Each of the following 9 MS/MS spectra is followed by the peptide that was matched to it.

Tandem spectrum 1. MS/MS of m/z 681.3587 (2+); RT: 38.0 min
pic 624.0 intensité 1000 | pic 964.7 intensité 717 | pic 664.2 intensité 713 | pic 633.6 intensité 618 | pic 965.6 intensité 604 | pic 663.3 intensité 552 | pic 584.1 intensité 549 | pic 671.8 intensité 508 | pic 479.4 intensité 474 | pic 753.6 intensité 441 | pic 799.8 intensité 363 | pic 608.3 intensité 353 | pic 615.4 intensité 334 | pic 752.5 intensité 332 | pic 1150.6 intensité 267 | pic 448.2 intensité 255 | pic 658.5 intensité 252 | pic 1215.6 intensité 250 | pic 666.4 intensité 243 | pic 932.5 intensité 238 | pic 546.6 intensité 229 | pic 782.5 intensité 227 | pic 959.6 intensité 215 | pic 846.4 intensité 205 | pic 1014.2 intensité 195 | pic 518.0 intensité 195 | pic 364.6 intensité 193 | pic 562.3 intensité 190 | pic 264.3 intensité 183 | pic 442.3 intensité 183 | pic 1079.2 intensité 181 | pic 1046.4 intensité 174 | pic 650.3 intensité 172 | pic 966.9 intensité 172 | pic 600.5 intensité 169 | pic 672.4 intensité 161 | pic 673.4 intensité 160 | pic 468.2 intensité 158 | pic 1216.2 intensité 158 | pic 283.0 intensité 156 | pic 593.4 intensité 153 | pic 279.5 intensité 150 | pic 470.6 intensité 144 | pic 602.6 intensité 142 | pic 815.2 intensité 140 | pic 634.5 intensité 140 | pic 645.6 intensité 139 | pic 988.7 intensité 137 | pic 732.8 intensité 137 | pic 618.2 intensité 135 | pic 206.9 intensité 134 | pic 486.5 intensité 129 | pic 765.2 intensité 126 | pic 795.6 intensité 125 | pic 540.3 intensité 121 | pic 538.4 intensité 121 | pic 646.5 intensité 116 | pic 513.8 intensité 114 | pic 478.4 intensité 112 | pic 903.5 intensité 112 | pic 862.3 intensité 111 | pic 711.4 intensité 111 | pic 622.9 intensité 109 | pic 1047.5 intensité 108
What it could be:
#1 VTDSINVAGMNLK [90%]
Chemical formula: C57H100N16O20S
Precursor neutral mass: 1360.703 Da
Annotation:
mz,ion
633.6,y6
1215.6,b12
782.5,b8-18
959.6,y9
846.4,y8
562.3,y5
672.4,precursor-18(2+)
634.5,y6 isotope
711.4,b7-18

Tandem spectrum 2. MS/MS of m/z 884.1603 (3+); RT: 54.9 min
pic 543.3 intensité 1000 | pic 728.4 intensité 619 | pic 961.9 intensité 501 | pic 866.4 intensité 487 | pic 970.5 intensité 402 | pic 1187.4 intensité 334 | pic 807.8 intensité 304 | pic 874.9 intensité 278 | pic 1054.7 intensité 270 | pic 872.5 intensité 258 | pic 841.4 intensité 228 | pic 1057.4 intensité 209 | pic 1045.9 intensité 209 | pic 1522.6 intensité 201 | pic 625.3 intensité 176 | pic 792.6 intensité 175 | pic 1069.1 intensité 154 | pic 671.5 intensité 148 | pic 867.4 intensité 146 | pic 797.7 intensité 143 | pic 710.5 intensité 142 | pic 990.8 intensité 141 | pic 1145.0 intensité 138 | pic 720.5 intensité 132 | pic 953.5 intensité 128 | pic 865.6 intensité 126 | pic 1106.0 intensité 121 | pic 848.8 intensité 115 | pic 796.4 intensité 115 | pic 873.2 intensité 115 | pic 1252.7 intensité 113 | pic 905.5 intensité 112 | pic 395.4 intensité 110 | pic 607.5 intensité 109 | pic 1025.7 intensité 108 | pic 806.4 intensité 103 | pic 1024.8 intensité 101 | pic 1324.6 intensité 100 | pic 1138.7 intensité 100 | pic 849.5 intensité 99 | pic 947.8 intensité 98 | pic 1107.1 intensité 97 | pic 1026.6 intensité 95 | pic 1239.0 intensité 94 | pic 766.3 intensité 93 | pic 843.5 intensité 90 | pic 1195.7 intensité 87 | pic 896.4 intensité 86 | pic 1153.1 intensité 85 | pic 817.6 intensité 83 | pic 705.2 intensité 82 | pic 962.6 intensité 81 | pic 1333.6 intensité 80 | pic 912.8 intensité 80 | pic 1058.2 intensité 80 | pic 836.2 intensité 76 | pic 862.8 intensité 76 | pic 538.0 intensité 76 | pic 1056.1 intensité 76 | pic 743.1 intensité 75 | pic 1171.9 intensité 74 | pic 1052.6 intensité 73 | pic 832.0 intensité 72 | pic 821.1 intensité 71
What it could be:
#1 EVIVSAGSVQSPGILELSGVGQPSVLK [90%]
Chemical formula: C117H200N30O39
Precursor neutral mass: 2649.459 Da
Annotation:
mz,ion
543.3,y5
728.4,y7
961.9,b20(2+)
866.4,y9-18
970.5,b10
1187.4,b25-18(2+)
874.9,b18-18(2+)
1054.7,b22(2+)
841.4,y17(2+)
1057.4,b11
671.5,y6
867.4,y9-18 isotope
797.7,y16(2+)
710.5,y7-18 or b15-18(2+)
990.8,b21(2+)
720.5,y14(2+)
1106.0,y23(2+)
607.5,y12(2+)
1324.6,b14
1195.7,y12-18
912.8,b19(2+)
1058.2,b11 isotope
743.1,b8

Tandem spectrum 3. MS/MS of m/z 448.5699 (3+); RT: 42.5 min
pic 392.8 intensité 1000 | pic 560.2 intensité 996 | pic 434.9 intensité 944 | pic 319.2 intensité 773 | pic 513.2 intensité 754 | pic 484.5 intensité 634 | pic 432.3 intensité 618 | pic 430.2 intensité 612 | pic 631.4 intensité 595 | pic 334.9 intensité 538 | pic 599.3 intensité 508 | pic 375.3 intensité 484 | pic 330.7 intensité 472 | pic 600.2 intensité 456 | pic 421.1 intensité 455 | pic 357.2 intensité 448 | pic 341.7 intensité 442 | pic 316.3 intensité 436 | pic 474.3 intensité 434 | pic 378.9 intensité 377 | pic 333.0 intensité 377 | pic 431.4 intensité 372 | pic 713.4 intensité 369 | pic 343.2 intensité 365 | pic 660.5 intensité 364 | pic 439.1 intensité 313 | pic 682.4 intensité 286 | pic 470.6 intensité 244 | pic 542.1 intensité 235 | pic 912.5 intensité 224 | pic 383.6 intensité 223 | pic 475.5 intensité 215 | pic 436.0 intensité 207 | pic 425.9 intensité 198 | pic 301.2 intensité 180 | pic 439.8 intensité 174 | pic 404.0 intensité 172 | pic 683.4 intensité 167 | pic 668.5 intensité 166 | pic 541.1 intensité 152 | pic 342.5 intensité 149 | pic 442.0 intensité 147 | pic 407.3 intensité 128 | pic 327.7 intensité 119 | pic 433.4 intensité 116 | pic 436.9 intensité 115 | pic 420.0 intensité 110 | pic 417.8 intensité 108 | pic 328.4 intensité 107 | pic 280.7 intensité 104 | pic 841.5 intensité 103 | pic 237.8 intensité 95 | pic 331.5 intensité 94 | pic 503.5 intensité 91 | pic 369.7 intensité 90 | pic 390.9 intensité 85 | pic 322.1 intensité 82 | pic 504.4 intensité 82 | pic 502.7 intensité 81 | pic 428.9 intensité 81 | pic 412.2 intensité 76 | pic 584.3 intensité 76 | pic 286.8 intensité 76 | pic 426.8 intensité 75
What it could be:
#1 THVDFLAGALGDK [99%]
Chemical formula: C60H94N16O19
Precursor neutral mass: 1342.688 Da
Annotation:
mz,ion
392.8,b7(2+)
560.2,y6
319.2,y3
513.2,b10(2+)
432.3,y4
631.4,y7
599.3,b12(2+)
357.2,b6(2+)
316.3,y7(2+)
713.4,b6
542.1,b11(2+)
912.5,b9
433.4,y4 isotope
280.7,y6(2+)
841.5,b8
503.5,y5
412.2,b8-18(2+)

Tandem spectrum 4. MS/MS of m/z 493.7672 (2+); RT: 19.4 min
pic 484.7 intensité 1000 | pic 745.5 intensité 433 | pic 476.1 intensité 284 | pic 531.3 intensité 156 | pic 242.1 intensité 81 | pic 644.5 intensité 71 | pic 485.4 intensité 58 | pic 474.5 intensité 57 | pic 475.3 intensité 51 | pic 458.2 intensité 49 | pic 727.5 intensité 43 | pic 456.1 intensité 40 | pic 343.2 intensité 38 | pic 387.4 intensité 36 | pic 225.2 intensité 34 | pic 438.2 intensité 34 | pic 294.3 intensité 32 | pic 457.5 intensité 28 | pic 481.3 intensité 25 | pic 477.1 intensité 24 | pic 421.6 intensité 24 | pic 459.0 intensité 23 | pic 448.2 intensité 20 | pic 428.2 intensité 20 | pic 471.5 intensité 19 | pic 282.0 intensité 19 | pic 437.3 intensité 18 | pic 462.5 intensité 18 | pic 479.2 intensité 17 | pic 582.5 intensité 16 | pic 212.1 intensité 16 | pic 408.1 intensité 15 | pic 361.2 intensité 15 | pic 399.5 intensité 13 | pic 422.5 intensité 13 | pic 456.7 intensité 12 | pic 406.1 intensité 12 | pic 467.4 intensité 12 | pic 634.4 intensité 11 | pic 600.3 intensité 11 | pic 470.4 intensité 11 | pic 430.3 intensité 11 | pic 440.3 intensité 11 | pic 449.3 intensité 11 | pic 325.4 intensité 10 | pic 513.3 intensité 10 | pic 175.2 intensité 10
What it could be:
#1 IQTLGSPDR [99%]
Chemical formula: C41H71N13O15
Precursor neutral mass: 985.520 Da
Annotation:
mz,ion
484.7,precursor-18(2+)
745.5,y7
531.3,y5
242.1,b2
644.5,y6
474.5,y4
727.5,y7-18
343.2,b3
387.4,y3
225.2,b2-17

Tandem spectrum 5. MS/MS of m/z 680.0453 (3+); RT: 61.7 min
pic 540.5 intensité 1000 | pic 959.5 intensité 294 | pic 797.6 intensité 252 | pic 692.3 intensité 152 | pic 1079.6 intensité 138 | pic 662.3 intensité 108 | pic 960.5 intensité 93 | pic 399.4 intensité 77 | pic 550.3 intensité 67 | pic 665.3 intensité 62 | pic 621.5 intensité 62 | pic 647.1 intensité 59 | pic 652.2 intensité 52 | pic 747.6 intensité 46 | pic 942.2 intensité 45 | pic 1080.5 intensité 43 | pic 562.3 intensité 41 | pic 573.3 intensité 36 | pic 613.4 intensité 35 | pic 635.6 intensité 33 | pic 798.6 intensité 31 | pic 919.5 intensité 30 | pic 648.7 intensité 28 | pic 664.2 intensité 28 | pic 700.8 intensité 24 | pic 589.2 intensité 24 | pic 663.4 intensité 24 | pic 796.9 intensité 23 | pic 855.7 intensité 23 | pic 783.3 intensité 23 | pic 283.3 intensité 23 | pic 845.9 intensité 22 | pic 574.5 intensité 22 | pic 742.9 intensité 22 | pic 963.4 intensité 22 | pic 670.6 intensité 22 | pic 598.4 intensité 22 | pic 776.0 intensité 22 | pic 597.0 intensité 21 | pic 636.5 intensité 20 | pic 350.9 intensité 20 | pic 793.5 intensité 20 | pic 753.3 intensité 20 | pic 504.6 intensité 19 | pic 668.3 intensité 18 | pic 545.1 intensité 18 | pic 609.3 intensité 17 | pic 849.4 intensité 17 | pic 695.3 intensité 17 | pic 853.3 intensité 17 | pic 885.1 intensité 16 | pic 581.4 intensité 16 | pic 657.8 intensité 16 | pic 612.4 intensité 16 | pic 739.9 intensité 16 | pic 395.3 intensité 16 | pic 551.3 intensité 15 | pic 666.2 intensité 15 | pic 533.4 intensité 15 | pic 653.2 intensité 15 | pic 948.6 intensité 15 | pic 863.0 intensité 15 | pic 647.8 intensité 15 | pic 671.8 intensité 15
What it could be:
#1 LNIFGFPGIPGQPQNLGLR [99%]
Chemical formula: C95H148N26O24
Precursor neutral mass: 2037.114 Da
Annotation:
mz,ion
540.5,y10(2+)
959.5,b9
797.6,y7
692.3,b6
1079.6,y10
960.5,b9 isotope
399.4,y7(2+)
621.5,b12(2+)
747.6,y14(2+)
1080.5,y10 isotope
798.6,y7 isotope
776.0,y15(2+)
597.0,y11(2+)

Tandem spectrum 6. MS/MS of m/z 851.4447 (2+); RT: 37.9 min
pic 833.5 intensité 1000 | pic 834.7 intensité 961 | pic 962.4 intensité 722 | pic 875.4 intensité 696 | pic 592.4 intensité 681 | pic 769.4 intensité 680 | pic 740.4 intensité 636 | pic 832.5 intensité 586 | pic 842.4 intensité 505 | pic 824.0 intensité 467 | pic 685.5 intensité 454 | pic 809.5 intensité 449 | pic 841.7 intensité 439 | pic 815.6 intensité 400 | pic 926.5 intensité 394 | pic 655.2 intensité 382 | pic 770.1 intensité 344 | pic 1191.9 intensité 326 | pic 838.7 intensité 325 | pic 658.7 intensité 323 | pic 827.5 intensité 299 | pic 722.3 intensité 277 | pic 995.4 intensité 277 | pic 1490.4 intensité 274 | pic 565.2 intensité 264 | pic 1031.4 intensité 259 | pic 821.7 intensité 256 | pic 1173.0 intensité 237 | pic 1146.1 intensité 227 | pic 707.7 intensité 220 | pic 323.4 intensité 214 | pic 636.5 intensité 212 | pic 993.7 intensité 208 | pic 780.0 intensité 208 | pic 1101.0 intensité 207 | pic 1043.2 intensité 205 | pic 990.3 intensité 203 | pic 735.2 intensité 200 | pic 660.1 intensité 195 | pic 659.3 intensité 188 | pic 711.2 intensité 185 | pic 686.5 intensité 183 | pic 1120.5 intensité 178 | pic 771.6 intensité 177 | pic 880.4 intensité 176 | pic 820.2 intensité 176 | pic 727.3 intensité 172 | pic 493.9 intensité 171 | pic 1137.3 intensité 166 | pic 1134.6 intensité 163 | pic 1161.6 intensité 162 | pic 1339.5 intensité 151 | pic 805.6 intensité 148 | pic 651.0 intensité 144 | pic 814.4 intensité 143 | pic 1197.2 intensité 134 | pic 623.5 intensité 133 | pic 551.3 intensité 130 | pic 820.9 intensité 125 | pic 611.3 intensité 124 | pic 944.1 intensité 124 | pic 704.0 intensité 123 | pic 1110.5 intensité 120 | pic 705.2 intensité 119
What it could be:
#1 AVNILGTASPADPGYGAK [90%]
Chemical formula: C75H120N20O25
Precursor neutral mass: 1700.875 Da
Annotation:
mz,ion
962.4,y10
875.4,y9
592.4,y6
740.4,b8
842.4,precursor-18(2+)
827.5,b9
722.3,b8-18
1134.6,y12
551.3,b6-17
1110.5,b12

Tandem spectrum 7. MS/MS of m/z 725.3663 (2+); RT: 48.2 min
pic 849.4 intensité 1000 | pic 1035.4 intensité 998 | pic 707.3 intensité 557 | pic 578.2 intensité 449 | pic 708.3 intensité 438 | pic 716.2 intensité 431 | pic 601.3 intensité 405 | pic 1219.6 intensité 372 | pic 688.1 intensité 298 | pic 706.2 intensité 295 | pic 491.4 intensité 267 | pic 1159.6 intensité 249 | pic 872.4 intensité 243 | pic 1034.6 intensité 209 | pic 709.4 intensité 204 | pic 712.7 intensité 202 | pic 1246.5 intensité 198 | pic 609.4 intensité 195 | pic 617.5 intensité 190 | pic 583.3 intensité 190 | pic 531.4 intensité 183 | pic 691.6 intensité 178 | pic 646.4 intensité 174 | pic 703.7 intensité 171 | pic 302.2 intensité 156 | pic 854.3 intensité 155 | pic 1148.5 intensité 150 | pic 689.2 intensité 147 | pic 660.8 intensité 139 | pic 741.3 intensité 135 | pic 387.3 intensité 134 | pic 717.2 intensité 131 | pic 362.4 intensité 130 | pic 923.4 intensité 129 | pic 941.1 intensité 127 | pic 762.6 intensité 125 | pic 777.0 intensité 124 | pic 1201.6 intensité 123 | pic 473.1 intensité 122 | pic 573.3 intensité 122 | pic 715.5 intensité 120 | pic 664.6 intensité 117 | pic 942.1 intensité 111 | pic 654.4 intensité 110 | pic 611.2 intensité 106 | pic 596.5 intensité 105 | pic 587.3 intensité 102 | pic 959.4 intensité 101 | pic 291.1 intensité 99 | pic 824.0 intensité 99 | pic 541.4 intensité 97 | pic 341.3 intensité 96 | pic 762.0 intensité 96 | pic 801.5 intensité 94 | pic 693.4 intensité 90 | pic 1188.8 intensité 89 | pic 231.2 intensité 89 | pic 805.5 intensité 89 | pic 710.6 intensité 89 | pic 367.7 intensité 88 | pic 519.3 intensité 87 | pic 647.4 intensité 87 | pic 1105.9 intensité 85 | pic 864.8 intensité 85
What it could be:
#1 TEALWSALSEASGK [99%]
Chemical formula: C63H100N16O23
Precursor neutral mass: 1448.718 Da
Annotation:
mz,ion
849.4,y9
1035.4,y10
578.2,y6
716.2,precursor-18(2+)
601.3,b5
1219.6,y12
1159.6,b11
872.4,b8
1246.5,b12
583.3,b5-18
302.2,b3
854.3,b8-18
1148.5,y11
741.3,b7-18
387.3,a4
1201.6,y12-18
473.1,y5-18
573.3,a5
959.4,b9
291.1,y3

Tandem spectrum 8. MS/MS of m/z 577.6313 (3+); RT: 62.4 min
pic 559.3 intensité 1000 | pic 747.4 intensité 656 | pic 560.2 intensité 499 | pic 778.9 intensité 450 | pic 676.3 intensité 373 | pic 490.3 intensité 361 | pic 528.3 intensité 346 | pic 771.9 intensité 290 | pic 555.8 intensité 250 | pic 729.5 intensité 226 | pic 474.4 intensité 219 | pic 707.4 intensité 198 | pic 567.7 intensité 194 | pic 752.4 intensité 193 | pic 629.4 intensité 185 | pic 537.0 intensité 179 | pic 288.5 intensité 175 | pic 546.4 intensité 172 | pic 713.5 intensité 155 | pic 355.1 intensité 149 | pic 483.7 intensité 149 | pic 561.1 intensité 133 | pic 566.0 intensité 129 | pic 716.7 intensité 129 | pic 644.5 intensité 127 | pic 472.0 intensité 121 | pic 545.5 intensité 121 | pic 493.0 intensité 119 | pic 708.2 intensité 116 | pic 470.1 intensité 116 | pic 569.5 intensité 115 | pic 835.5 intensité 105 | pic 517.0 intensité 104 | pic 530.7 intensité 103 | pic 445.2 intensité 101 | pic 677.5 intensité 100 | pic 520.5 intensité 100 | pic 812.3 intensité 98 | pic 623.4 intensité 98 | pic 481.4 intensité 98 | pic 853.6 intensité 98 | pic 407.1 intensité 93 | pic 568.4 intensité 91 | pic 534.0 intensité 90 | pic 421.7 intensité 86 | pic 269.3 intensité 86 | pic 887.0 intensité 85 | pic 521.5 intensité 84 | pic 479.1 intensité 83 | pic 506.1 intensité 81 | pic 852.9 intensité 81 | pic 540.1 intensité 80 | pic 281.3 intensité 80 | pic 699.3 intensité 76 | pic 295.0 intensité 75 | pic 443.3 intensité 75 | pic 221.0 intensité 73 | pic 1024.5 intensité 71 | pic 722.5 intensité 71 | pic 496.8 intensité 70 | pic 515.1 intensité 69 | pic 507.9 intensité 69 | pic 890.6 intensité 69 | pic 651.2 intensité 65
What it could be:
#1 VAEPILETMADSWIR [99%]
Chemical formula: C77H123N19O24S
Precursor neutral mass: 1729.872 Da
Annotation:
mz,ion
747.4,y6
778.9,b14(2+)
676.3,y5
490.3,y8(2+)
528.3,b10(2+)
474.4,y3
752.4,b7
629.4,b12(2+)
713.5,b13-18(2+)
716.7,y12(2+)
493.0,b9(2+)
623.4,b6
853.6,b8
281.3,y4(2+)
722.5,b13(2+)

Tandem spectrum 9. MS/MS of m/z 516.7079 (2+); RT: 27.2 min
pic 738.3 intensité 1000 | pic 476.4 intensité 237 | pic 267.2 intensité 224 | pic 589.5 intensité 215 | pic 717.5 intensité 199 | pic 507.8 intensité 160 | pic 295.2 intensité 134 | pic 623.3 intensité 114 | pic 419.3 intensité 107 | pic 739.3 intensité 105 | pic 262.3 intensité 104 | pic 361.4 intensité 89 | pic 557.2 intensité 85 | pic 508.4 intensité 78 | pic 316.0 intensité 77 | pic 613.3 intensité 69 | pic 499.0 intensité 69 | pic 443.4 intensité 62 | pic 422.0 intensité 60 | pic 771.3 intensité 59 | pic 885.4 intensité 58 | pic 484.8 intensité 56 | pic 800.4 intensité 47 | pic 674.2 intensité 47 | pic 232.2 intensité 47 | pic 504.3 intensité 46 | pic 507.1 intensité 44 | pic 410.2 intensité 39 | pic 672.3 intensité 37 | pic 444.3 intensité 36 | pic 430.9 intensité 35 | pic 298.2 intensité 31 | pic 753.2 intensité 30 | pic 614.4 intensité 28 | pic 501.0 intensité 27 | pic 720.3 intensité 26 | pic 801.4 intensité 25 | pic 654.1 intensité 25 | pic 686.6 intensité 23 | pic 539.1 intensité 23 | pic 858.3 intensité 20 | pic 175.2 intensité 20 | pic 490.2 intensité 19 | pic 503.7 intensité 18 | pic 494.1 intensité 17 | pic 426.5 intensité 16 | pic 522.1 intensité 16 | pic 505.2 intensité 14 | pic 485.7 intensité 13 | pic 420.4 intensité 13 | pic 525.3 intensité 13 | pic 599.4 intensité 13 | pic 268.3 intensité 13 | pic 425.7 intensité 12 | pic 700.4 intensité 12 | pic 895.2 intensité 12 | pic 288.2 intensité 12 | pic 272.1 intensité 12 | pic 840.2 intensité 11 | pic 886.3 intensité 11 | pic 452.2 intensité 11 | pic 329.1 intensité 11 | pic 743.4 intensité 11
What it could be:
#1 FFDDM[Oxidation]EGR [99%]
Chemical formula: C44H61N11O16S
Precursor neutral mass: 1031.401 Da
Annotation:
mz,ion
738.3,y6
267.2,a2
507.8,precursor-18(2+)
295.2,b2
623.3,y5
739.3,y6 isotope
361.4,y3 or y6-17(2+)
885.4,y7
232.2,y2
410.2,b3
672.3,b5
720.3,y6-18
886.3,y7 isotope

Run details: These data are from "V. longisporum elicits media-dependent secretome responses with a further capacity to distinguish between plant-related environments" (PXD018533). organism=Verticillium longisporum. The study compares the secreted proteins (exoproteome) of the vascular plant pathogen Verticillium longisporum grown in different media, including non-plant media, pectin-rich simulated xylem medium and xylem sap extracted from Brassica napus. Pre-grown mycelium was shifted into each medium for four days, and supernatant proteins were analysed by gel-based label-free LC-MS/MS. The sample: strain: Vl43; material: culture supernatant (exoproteome); medium: simulated xylem medium; time: 4 days in test medium after 4 days pre-culture. Digestion enzyme: trypsin. Setup: LTQ Orbitrap Velos, CID. The fragment scans are low resolution (about ±0.5 m/z).